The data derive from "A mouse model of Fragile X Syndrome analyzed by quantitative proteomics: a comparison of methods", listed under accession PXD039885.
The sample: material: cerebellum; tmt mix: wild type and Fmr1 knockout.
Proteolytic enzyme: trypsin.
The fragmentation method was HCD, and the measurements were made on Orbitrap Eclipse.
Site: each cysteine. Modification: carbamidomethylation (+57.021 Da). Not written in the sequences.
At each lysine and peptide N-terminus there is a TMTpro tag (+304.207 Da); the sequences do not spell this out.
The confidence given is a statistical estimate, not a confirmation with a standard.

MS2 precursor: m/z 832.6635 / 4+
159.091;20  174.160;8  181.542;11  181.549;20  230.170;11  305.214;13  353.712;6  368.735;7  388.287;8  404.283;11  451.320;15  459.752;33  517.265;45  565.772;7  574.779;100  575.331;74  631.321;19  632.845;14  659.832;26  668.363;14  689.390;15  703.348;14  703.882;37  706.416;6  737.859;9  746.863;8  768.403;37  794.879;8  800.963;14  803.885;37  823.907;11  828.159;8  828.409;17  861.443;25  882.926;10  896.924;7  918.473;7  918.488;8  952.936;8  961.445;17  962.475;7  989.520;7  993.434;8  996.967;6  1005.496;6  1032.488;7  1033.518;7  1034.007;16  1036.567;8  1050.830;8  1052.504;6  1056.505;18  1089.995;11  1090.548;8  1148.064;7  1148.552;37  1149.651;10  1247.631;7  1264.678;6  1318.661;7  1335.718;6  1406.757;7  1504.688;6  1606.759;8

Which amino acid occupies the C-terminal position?
K = lysine.

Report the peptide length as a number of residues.
25 residues long.

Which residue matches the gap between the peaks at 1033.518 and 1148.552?
Gap: 115.034 | Match: aspartate (D) | Residue mass: 115.027

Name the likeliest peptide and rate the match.
RSASPDDDLGSSNWEAADLGNEERK
How sure: very strong

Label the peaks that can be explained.
| m/z | ion |
|---|---|
| 159.091 | W immonium |
| 305.214 | cleaved tag |
| 353.712 | b4 2+ |
| 368.735 | y3 2+ |
| 451.320 | y1 |
| 459.752 | b6 2+ |
| 517.265 | b7 2+ |
| 565.772 | b8-H2O 2+ |
| 574.779 | b8 2+ |
| 575.331 | y7 2+ |
| 631.321 | b9 2+ |
| 632.845 | y8 2+ |
| 659.832 | b10 2+ |
| 668.363 | y9 2+ |
| 689.390 | b4-NH3 |
| 703.348 | b11 2+ |
| 703.882 | y10 2+ |
| 706.416 | b4 |
| 737.859 | b12-H2O 2+ |
| 746.863 | b12 2+ |
| 768.403 | y11 2+ |
| 794.879 | b13-H2O 2+ |
| 803.885 | b13 2+ |
| 828.159 | precursor-H2O 4+ |
| 828.409 | precursor-NH3 4+ |
| 861.443 | y12 2+ |
| 896.924 | b14 2+ |
| 918.488 | b6 |
| 952.936 | b15-NH3 2+ |
| 961.445 | b15 2+ |
| 996.967 | b16 2+ |
| 1005.496 | y15 2+ |
| 1032.488 | b17 2+ |
| 1033.518 | b7 |
| 1034.007 | y16 2+ |
| 1036.567 | y6 |
| 1089.995 | b18 2+ |
| 1090.548 | y17 2+ |
| 1148.064 | y18 2+ |
| 1148.552 | b8 |
| 1149.651 | y7 |
| 1264.678 | y8 |
| 1318.661 | b10 |
| 1335.718 | y9 |
| 1406.757 | y10 |
| 1606.759 | b13 |